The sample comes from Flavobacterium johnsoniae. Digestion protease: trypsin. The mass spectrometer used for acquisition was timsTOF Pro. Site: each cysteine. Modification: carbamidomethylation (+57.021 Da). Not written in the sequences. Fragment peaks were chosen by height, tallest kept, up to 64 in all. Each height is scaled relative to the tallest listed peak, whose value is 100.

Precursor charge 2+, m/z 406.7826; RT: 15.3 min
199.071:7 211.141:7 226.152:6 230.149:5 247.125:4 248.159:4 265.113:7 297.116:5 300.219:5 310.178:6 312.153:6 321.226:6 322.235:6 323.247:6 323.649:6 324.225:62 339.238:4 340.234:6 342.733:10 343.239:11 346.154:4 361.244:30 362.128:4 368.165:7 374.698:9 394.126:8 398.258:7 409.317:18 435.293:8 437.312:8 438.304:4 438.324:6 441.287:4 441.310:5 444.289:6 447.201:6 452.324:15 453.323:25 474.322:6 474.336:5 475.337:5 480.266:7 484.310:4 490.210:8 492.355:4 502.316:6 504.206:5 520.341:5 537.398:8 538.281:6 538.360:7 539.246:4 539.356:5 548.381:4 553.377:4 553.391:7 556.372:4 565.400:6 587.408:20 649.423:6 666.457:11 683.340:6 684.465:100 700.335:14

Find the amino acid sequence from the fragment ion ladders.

Converting the precursor at m/z 406.7826 (2+) to neutral mass gives 811.551 Da.

The y ions, taken from the C-terminus, build up from water plus a proton (19.018):
y2 248.159: +229.141 = a gap consistent with K + T
y3 361.244: +113.085 = L/I
y4 474.322: +113.078 = L/I
y5 587.408: +113.086 = L/I
y6 684.465: +97.057 = P
Gap from the last y ion to MH+: 128.09 = K

For the b series, read from the N-terminus and start from a proton (1.007):
b2 226.152: +225.145 = a gap consistent with K + P
b3 339.238: +113.086 = L/I
b4 452.324: +113.086 = L/I
b5 565.400: +113.076 = L/I
b6 666.457: +101.057 = T
Remainder from the last b ion to MH+ minus water: 128.09 = K

matched_peptide = KPIIITK; calculated_mass = 811.553 Da. These steps cannot tell L from I.

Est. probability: 0.99
Fragment assignments:
ion	m/z
y6	684.465
internal-PII	324.225
y3	361.244
y5	587.408
b4	452.324
y3-H2O	343.239
b6	666.457
y6²⁺	342.733
internal-PIII	437.312
b4-NH3	435.293
internal-PIIIT	538.360
internal-PI	211.141
b2	226.152
y4	474.322
b6-NH3	649.423
b3-H2O	321.226
b5	565.400
y2-H2O	230.149
b3	339.238
b5-NH3	548.381
y2	248.159